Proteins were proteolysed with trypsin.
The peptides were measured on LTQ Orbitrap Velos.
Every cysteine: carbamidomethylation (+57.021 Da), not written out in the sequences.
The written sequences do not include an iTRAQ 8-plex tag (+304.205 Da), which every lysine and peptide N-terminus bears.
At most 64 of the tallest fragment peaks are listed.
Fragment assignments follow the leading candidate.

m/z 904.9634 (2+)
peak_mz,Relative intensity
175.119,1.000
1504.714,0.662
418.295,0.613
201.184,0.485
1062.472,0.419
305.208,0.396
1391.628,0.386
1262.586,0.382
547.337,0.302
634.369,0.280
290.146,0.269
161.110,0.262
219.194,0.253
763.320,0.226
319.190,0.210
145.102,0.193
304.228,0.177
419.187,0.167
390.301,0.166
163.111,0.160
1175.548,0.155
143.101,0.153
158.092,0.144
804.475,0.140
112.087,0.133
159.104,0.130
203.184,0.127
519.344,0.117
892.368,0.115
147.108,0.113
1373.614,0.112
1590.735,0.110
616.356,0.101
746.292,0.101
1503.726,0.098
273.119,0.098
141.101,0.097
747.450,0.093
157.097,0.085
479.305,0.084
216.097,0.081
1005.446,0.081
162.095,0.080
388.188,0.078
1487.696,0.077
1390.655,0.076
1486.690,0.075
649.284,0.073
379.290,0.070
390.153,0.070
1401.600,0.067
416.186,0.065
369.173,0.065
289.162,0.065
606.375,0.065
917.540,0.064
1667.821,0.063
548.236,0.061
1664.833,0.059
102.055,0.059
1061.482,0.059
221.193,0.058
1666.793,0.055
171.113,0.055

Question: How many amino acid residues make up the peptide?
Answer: Residues: 13.

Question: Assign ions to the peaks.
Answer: y1 (175.119), y2 (290.146), y3 (419.187), y4 (548.236), y5 (649.284), y6 (763.320), y7 (892.368), y8 (1005.446), y9 (1062.472), y10 (1175.548), y11 (1262.586), y12 (1391.628), b1 (418.295), b2 (547.337), b3 (634.369), b4 (747.450), b5 (804.475), y1-NH3 (158.092), y2-NH3 (273.119), y6-NH3 (746.292), y12-H2O (1373.614), b3-H2O (616.356), a1 (390.301), a2 (519.344), a3 (606.375), internal IG (171.113), internal NT (216.097), imm E (102.055), imm R-NH3 (112.087)

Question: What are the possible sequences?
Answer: LESIGLENTEEN(deam)R
Match probability: 99%

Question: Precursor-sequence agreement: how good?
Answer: The expected m/z is 904.9626, making the error +0.9 ppm.

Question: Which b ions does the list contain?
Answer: b1, b2, b3, b4 and b5.

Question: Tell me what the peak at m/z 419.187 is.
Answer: m/z 419.187 is assigned as y3, that is, the last 3 residues (ENR), charge 1+.